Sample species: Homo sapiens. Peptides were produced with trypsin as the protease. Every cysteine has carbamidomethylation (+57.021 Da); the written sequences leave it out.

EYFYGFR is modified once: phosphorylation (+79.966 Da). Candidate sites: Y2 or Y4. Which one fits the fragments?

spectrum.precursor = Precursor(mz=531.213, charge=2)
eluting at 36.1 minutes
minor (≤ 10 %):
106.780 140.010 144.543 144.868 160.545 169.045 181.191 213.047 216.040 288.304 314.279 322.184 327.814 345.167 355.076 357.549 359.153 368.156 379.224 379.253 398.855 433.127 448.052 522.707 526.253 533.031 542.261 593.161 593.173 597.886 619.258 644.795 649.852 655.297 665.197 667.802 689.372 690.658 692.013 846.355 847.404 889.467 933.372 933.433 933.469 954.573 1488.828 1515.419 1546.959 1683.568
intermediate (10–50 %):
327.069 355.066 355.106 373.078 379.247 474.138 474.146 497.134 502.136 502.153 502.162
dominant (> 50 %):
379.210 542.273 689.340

Site = Y2; peptide = EY[+79.9663]FYGFR. There is a fit between b2 at 373.078, y4 at 542.273 and y5 at 689.340 and Y2, and none between b2 at 373.078, y4 at 542.273 and y5 at 689.340 and Y4.

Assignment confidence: 98%
Peaks accounted for:
mz,ion
322.184,y2
355.066,b2-H2O
373.078,b2
379.210,y3
502.136,b3-H2O
542.273,y4
665.197,b4-H2O
689.340,y5